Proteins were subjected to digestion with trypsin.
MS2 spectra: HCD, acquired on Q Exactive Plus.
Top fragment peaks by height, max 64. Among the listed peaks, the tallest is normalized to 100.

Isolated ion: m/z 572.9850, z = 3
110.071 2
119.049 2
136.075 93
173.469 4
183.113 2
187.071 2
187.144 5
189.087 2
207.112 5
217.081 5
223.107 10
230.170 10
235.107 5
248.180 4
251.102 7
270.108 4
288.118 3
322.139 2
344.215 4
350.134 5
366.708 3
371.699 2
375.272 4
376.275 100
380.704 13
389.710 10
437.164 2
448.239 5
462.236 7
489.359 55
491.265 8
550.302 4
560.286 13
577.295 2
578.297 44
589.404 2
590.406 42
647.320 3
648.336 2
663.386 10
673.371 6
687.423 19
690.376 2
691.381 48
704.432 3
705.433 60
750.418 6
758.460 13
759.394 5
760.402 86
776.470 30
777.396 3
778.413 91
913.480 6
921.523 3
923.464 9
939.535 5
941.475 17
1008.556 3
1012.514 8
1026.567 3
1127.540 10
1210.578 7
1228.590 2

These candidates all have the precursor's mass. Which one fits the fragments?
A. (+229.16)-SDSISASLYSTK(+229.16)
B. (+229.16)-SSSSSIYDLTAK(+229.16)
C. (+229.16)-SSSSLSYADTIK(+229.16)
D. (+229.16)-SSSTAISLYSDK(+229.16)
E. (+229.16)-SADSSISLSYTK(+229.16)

C

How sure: 99%
Peak annotations: imm Y 136.075, internal AD 187.071, internal DT-CO 189.087, internal YA-CO 207.112, internal DT 217.081, internal SY-CO 223.107, cleaved tag 230.170, internal YA 235.107, internal SY 251.102, internal ADT-H2O 270.108, internal ADT 288.118, internal SYA 322.139, y4-H2O++ 344.215, internal YAD 350.134, y1 376.275, internal SYAD 437.164, y2 489.359, b3 491.265, a4 550.302, b4-H2O 560.286, b4 578.297, y3 590.406, a5 663.386, b5-H2O 673.371, y4-H2O 687.423, b5 691.381, y4 705.433, a6 750.418, y5-H2O 758.460, b6-H2O 760.402, y5 776.470, b6 778.413, a7 913.480, y6-H2O 921.523, b7-H2O 923.464, y6 939.535, b7 941.475, y7-H2O 1008.556, b8 1012.514, y7 1026.567, b9 1127.540, b10-H2O 1210.578, b10 1228.590